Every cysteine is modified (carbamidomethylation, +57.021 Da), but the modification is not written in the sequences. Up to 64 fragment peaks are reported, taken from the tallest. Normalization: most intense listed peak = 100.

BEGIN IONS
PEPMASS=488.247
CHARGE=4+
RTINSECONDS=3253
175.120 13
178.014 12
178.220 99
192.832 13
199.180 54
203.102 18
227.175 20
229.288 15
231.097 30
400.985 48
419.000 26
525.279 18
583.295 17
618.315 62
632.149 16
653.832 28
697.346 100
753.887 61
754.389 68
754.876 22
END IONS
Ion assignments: {"175.12": "y1 +R", "525.28": "y7(2+)", "618.32": "y9(2+) +AD", "653.83": "y10(2+) +A", "697.35": "y11(2+) +S", "753.89": "y12(2+) +I", "754.39": "y12(2+)+i"}
Proposed sequence: GGVTEISAADK[GG]AEEFRR (90%)
Modified residues: a diglycine remnant of ubiquitin on K11
Calculated mass: 1948.9603 Da
Explained intensity: 47%
Cleavages seen: 6 of 16
Source protein: Xaa-Pro aminopeptidase 1 (XPNPEP1, Q9NQW7)
Residues: 355-371
Taxon: Homo sapiens
Order taken from the database: G1-E5, A9-D10, K11-R16

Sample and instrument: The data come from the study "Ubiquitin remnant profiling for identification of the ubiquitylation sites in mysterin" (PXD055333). Sampled organism(s): Homo sapiens. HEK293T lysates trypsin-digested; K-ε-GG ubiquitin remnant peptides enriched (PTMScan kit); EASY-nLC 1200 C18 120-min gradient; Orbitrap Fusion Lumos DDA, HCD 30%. Digestion protease: trypsin. Instrument and fragmentation method: Orbitrap Fusion Lumos, HCD.